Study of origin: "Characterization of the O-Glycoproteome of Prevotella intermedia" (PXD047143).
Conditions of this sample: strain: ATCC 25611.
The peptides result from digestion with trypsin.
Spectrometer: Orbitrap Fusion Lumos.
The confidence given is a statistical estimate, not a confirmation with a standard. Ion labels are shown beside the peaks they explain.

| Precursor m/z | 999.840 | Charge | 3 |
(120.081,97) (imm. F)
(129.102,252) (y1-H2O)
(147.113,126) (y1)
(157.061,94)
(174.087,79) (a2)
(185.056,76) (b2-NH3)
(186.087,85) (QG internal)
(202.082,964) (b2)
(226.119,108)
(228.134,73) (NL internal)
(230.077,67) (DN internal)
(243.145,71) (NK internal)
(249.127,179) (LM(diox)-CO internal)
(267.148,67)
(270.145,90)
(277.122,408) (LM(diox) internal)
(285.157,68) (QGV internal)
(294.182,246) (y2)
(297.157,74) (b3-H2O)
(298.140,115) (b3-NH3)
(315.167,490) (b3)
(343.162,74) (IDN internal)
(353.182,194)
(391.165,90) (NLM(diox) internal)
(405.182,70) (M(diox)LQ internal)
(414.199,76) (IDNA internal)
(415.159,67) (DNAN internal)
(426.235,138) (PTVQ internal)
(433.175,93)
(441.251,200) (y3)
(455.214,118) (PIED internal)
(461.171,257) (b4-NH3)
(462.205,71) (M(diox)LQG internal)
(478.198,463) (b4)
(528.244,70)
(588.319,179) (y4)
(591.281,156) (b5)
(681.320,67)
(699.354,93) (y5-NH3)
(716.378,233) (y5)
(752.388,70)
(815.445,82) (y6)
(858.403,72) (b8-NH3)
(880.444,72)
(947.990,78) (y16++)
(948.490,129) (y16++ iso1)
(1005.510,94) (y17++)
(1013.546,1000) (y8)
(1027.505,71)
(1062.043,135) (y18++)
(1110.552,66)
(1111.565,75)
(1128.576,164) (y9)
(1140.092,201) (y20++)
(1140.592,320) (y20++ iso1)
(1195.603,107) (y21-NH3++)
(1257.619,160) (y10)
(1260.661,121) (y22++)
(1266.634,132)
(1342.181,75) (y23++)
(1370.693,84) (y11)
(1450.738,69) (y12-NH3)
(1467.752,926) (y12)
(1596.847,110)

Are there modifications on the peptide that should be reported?
Yes. The peptide carries the following: dioxidation on M4.

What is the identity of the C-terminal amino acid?
K (lysine).

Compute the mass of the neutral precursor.
2996.498 Da, obtained as 3 × (m/z − 1.00728).

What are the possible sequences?
SNLM(diox)LQGVIDNANKPIEDPTVQFFFK
How sure: good
Close rivals: none

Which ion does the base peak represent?
m/z 1013.546 corresponds to y8, i.e. the last 8 residues (PTVQFFFK), charge 1+.

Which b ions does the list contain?
b2, b3, b4 and b5.